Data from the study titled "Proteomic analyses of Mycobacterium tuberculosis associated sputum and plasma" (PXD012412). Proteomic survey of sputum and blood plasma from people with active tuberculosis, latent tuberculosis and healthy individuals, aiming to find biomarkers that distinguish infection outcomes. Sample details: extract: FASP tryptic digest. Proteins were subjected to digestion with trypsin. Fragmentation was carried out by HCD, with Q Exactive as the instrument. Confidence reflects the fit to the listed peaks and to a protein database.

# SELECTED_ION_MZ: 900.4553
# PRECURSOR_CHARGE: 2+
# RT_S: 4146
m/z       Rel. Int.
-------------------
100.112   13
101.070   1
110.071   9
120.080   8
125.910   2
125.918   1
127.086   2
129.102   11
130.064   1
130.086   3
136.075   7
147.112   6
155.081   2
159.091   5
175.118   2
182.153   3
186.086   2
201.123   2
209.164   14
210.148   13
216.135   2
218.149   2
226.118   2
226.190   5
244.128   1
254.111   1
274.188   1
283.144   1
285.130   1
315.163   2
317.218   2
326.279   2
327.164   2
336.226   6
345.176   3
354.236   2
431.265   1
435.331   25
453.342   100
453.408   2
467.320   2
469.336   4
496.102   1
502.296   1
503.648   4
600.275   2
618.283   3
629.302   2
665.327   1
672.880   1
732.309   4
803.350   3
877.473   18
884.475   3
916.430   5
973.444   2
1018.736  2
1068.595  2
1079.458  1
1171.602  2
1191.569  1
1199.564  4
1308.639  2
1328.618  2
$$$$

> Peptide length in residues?
Residues: 18.

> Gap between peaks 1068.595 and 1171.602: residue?
Subtraction gives 103.007, which matches the residue mass of cysteine (C) (103.009).

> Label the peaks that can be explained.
{"147.112": "y1 +K", "218.149": "y2 +A", "317.218": "y3 +V", "431.265": "y4 +N", "502.296": "y5 +A", "884.475": "y9", "1068.595": "y11 +AL", "1171.602": "y12 +C", "244.128": "b3 +GSV", "345.176": "b4 +T", "629.302": "b6 +FH", "732.309": "b7 +C", "803.350": "b8 +A", "916.430": "b9 +L", "973.444": "b10 +G", "1199.564": "b12 +PE", "600.275": "b12^2", "129.102": "y1-18", "130.086": "y1-17", "201.123": "y2-17", "226.118": "b3-18", "327.164": "b4-18", "216.135": "a3", "110.071": "immonium H", "120.080": "immonium F"}

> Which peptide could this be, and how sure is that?
1. GSVTFHCALGPEVANVAK [0.99]

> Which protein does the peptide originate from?
Polymeric immunoglobulin receptor (PIGR, P01833, Homo sapiens), residues 251 to 268.